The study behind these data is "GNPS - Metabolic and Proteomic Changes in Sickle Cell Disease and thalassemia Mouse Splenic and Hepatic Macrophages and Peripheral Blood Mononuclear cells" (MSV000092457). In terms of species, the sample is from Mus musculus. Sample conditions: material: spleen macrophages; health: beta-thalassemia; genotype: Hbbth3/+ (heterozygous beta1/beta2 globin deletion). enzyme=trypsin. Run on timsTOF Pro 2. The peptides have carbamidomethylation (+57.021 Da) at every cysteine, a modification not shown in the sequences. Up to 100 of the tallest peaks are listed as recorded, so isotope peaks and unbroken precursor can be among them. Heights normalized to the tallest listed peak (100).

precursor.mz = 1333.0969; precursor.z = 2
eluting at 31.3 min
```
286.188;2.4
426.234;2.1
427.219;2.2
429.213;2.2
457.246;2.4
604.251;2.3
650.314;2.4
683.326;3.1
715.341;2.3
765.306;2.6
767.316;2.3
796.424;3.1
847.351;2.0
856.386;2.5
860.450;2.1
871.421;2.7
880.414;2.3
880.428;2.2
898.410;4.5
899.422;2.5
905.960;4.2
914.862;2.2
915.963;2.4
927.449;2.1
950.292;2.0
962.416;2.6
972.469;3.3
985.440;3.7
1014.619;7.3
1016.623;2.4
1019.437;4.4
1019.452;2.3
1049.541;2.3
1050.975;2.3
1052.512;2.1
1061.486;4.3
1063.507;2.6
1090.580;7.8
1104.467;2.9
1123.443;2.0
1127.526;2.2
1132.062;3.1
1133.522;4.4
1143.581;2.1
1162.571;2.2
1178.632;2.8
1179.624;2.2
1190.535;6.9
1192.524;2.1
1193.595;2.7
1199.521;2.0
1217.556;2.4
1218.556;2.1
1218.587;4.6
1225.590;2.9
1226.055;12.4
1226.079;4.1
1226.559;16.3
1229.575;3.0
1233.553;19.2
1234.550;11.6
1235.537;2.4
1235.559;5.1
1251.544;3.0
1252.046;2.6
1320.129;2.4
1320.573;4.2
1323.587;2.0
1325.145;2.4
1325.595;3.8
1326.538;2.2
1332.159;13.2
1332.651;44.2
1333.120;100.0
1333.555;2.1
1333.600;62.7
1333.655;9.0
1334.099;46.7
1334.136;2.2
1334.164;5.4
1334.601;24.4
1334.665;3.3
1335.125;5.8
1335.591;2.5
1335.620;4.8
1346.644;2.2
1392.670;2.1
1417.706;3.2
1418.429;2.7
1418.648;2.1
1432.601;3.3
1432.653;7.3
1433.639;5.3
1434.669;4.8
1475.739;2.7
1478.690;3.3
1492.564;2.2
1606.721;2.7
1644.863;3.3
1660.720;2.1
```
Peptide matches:
1. SQPIDDEIYEELPEEEEDTASVK, probability 90%
Modifications: none; Chemical formula: C113H173N25O49; Matched intensity: 11%; Cleavages seen: 6 of 22; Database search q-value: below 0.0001; Source protein: Src kinase-associated phosphoprotein 2 (Skap2, Q3UND0); Residues: 252-274; Order taken from the database: S1-I4, D5-I8, P13-K23
Peak identities:
* 426.234 = b4
* 767.316 = b7-H2O
* 880.414 = b8-H2O
* 898.410 = b8
* 1061.486 = b9
* 1190.535 = b10
* 1233.553 = y11
* 1234.550 = y11 isotope
* 1235.559 = y11 2nd isotope
* 1346.644 = y12
* 1432.653 = b12